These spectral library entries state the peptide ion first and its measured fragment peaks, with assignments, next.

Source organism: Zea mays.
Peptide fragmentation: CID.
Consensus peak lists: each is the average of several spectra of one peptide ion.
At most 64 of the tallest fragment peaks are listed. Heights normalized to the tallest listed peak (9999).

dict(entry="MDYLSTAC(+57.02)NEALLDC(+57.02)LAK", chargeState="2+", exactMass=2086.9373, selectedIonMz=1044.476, peaks=[(491.259, 9999, "y4"), (609.356, 9549), (510.283, 9194), (1047.502, 8168), (627.359, 6869), (427.250, 6493, "int. EALL"), (719.363, 6056, "y6"), (528.298, 5999), (1178.544, 5735), (832.450, 5618, "y7"), (842.451, 5601), (328.177, 5406), (1046.492, 5376), (903.490, 4337, "y8"), (410.131, 4264, "b3"), (782.334, 4138, "b7"), (610.246, 4088, "b5"), (755.424, 4043), (1035.964, 3712, "precursor-17(2+)"), (1249.565, 3543), (1146.569, 3519, "y10"), (1090.554, 3411), (895.469, 3309), (1038.015, 3218), (882.932, 3197), (247.069, 3190), (606.283, 3095, "y5"), (1306.595, 3065, "y11"), (523.213, 3049, "b4"), (1337.611, 2924), (921.920, 2907, "y16(2+)+i"), (675.270, 2844), (604.338, 2679), (861.437, 2578), (247.078, 2567, "b2"), (913.487, 2560), (832.889, 2550), (924.978, 2504), (1116.590, 2435), (1026.954, 2413), (1336.603, 2350), (921.433, 2327, "y16(2+)"), (592.232, 2294, "b5-18"), (711.299, 2260, "b6"), (799.368, 2123), (1377.642, 2123, "y12"), (1250.587, 2027), (477.243, 1822), (1464.675, 1822), (694.281, 1805), (693.275, 1788, "b6-18"), (942.361, 1782, "b8"), (1035.458, 1777, "precursor-18(2+)"), (824.451, 1766), (428.240, 1737), (732.394, 1675), (497.153, 1618), (746.307, 1618), (1185.433, 1607, "b10"), (651.287, 1521), (839.904, 1521, "y15(2+)"), (1566.705, 1516), (532.161, 1464), (345.206, 1453)])
Confidence: 0.99

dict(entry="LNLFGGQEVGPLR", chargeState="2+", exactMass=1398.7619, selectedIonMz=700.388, peaks=[(912.478, 9999, "y9"), (1059.545, 5219, "y10"), (442.270, 2932, "y4"), (855.453, 2477, "y8"), (228.131, 2235, "b2"), (1172.629, 1971, "y11"), (866.465, 1830), (541.337, 1546, "y5"), (341.209, 1321, "b3"), (443.260, 1282), (798.440, 1251, "y7"), (1029.531, 1246), (666.382, 1124), (815.328, 1089), (586.813, 1078, "y11(2+)"), (272.168, 929), (731.353, 825), (670.377, 823, "y6"), (530.279, 804, "y10(2+)"), (737.417, 760), (1096.444, 738), (692.861, 721), (902.447, 626), (545.300, 612, "b5"), (756.335, 590), (988.536, 491), (385.254, 490, "y3"), (702.022, 487), (691.872, 485, "precursor-17(2+)"), (413.197, 461), (832.341, 452), (461.138, 409), (842.390, 362, "b8-17"), (296.191, 337), (915.980, 332), (894.465, 318, "y9-18"), (619.276, 306), (891.312, 284)])
Confidence: 0.99

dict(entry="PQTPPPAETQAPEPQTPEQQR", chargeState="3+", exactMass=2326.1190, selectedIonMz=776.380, peaks=[(605.287, 9999, "y10(2+)"), (1209.570, 6415, "y10"), (492.241, 6147, "y8(2+)"), (983.476, 6000, "y8"), (657.321, 5205, "y5"), (1118.532, 5102, "b11"), (559.769, 4624), (818.391, 4011, "b8"), (640.804, 2766, "y11(2+)"), (758.367, 2500, "y6"), (524.252, 2212), (689.350, 2136, "b7"), (327.161, 2075, "b3"), (515.245, 1891), (460.223, 1698), (1047.498, 1615, "b10"), (451.217, 1565), (919.438, 1432, "b9"), (521.265, 1267, "b5"), (596.282, 1196, "y10-18(2+)"), (1280.605, 907, "y11"), (835.892, 869), (1345.630, 845), (1101.521, 812), (901.429, 803, "b9-18")])
Confidence: 0.99

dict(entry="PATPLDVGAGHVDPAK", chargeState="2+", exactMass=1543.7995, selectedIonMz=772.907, peaks=[(638.327, 9999, "y13(2+)"), (688.853, 9004, "y14(2+)"), (764.390, 7025, "precursor-17(2+)"), (1275.657, 6885, "y13"), (851.423, 5818, "y9"), (763.889, 5657, "precursor-18(2+)"), (315.199, 5300, "y3"), (680.283, 4725), (1065.515, 4316, "y11"), (950.492, 4241, "y10"), (270.140, 3994, "b3"), (968.397, 3132), (1246.470, 2940), (1131.456, 2849), (852.371, 2725), (595.301, 2655, "b6"), (723.367, 2523, "y7"), (694.370, 2317, "b7"), (679.784, 2300), (679.848, 2177, "y14-18(2+)"), (1245.485, 2036), (1022.406, 1934), (1130.452, 1932), (792.326, 1864), (618.818, 1863), (430.221, 1772, "y4"), (463.211, 1750), (413.233, 1662), (1231.597, 1651), (921.358, 1642), (763.838, 1576), (1178.599, 1409, "y12"), (795.412, 1141), (962.469, 1013), (699.840, 987, "b15(2+)"), (665.801, 821), (378.176, 632), (526.277, 545)])
Confidence: 0.99

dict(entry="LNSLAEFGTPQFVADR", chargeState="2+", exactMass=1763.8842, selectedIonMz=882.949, peaks=[(832.419, 9999), (990.485, 7647, "y9"), (877.792, 6110), (878.124, 5371), (877.459, 5360), (877.126, 4514), (933.461, 4226, "b9"), (1137.554, 4104, "y10"), (628.320, 3941, "b6"), (874.428, 3242, "precursor-17(2+)"), (775.386, 2722, "b7"), (873.926, 2501, "precursor-18(2+)"), (1266.596, 2335, "y11"), (315.159, 2260, "b3"), (1337.629, 2179, "y12"), (758.364, 1931, "b7-17"), (361.175, 1851, "y3"), (499.280, 1841, "b5"), (1097.547, 1732), (757.380, 1667, "b7-18"), (607.311, 1627, "y5"), (786.088, 1537), (460.244, 1523, "y4"), (515.238, 1395), (611.294, 1380, "b6-17"), (915.445, 1366, "b9-18"), (410.231, 1360, "b4-18"), (916.436, 1275, "b9-17"), (481.267, 1188, "b5-18"), (1140.557, 1180, "b11-18"), (747.389, 1167, "a7"), (796.904, 1086), (901.558, 1012), (662.306, 1005), (428.244, 980, "b4"), (871.787, 923), (386.199, 860, "int. NSLA"), (297.152, 853, "b3-18"), (796.406, 851), (815.382, 844, "b8-17"), (786.760, 835), (760.367, 824, "y14-18(2+)"), (1004.048, 824), (610.314, 795, "b6-18"), (482.250, 773, "b5-17"), (429.178, 724), (872.118, 720), (760.885, 669), (1053.078, 647), (1111.108, 616)])
Confidence: 0.99

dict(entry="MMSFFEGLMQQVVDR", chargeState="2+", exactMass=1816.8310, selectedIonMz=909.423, peaks=[(1045.534, 9999, "y9"), (875.424, 8261, "y7"), (744.388, 5131, "y6"), (1174.575, 3625, "y10"), (616.332, 3012, "y5"), (973.521, 2910), (878.433, 2876), (332.107, 2658, "b3-18"), (482.258, 2646), (799.417, 2641), (488.275, 2629, "y4"), (918.442, 2588), (773.290, 2531, "b6"), (1047.526, 2356), (469.186, 2248), (350.115, 2193, "b3"), (616.252, 2169, "a5"), (778.872, 1919), (1017.511, 1828), (898.491, 1769), (1321.644, 1627, "y11"), (901.401, 1544), (661.321, 1539, "y11(2+)"), (779.360, 1516), (755.273, 1498, "b6-18"), (1146.537, 1494), (989.510, 1438), (389.207, 1429, "y3"), (735.359, 1365), (789.403, 1221), (290.138, 1213, "y2"), (728.356, 1166), (644.251, 1146, "b5"), (879.425, 1103), (479.165, 1066, "b4-18"), (814.350, 1052), (900.401, 1027, "precursor-18(2+)"), (663.291, 980), (689.324, 909), (710.256, 637)])
Confidence: 0.99